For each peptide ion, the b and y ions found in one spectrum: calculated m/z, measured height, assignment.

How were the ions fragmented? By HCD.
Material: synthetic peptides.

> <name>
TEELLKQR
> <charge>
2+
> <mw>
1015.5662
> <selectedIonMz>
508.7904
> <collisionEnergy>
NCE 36
# mz | RA | assignment
175.119 | 0.220 | y1
231.098 | 0.730 | b2
272.682 | 0.050 | y4^2
303.178 | 0.220 | y2
329.224 | 0.070 | y5^2
360.140 | 0.400 | b3
393.745 | 0.130 | y6^2
431.272 | 0.560 | y3
458.267 | 0.090 | y7^2
473.224 | 0.080 | b4
544.357 | 0.740 | y4
657.441 | 0.640 | y5
786.483 | 1.000 | y6
915.526 | 0.120 | y7

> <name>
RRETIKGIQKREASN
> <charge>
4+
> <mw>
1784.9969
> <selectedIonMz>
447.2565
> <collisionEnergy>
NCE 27
# mz | RA | assignment
133.061 | 0.355 | y1
220.093 | 0.065 | y2
221.630 | 0.065 | b3^2
392.743 | 0.097 | b6^2
404.251 | 0.065 | b10^3
421.254 | 0.032 | b7^2
456.285 | 0.065 | b11^3
477.796 | 0.065 | b8^2
499.299 | 0.065 | b12^3
522.978 | 0.323 | b13^3
541.825 | 0.065 | b9^2
551.988 | 1.000 | b14^3
704.369 | 0.065 | y6

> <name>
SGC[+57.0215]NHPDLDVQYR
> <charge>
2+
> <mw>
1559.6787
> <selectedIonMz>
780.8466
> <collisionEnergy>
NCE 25
# mz | RA | assignment
556.193 | 0.700 | b5
565.309 | 0.300 | y4
571.783 | 0.100 | y9^2
996.384 | 0.200 | b9
1005.500 | 1.000 | y8

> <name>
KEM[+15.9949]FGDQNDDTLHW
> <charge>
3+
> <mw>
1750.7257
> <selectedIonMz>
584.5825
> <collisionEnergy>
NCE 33
# mz | RA | assignment
203.094 | 0.010 | b3^2
205.097 | 0.240 | y1
258.145 | 0.060 | b2
276.628 | 0.010 | b4^2
278.648 | 0.010 | y4^2
305.139 | 0.060 | b5^2
342.156 | 1.000 | y2
362.652 | 0.090 | b6^2
405.180 | 0.300 | b3
426.681 | 0.010 | b7^2
455.240 | 0.160 | y3
483.703 | 0.020 | b8^2
541.216 | 0.020 | b9^2
552.249 | 0.180 | b4
556.288 | 0.160 | y4
609.270 | 0.110 | b5
671.315 | 0.160 | y5
724.297 | 0.240 | b6
786.342 | 0.130 | y6
852.356 | 0.060 | b7
900.385 | 0.080 | y7

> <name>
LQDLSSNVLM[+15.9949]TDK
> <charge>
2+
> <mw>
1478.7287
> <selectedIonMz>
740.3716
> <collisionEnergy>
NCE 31
# mz | RA | assignment
147.113 | 0.060 | y1
242.150 | 0.720 | b2
262.140 | 0.070 | y2
357.177 | 1.000 | b3
363.187 | 0.210 | y3
470.261 | 0.060 | b4
510.223 | 0.290 | y4
557.293 | 0.030 | b5
623.307 | 0.340 | y5
683.830 | 0.020 | y12^2
722.375 | 0.130 | y6
836.418 | 0.150 | y7
857.436 | 0.020 | b8
923.450 | 0.330 | y8
1010.482 | 0.710 | y9
1123.566 | 0.250 | y10
1238.593 | 0.780 | y11
1366.652 | 0.020 | y12

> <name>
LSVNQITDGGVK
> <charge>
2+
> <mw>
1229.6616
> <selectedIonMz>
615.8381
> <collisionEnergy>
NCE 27
# mz | RA | assignment
147.113 | 0.080 | y1
201.123 | 0.370 | b2
246.181 | 0.020 | y2
300.192 | 0.050 | b3
303.203 | 0.030 | y3
360.224 | 0.200 | y4
409.224 | 0.040 | y8^2
414.235 | 0.140 | b4
466.246 | 0.230 | y9^2
475.251 | 0.150 | y5
515.780 | 0.310 | y10^2
542.293 | 0.160 | b5
559.296 | 0.130 | y11^2
576.299 | 0.870 | y6
655.377 | 0.060 | b6
689.383 | 0.750 | y7
817.441 | 0.420 | y8
871.452 | 0.020 | b8
931.484 | 1.000 | y9
985.495 | 0.010 | b10
1030.553 | 0.300 | y10
1117.585 | 0.230 | y11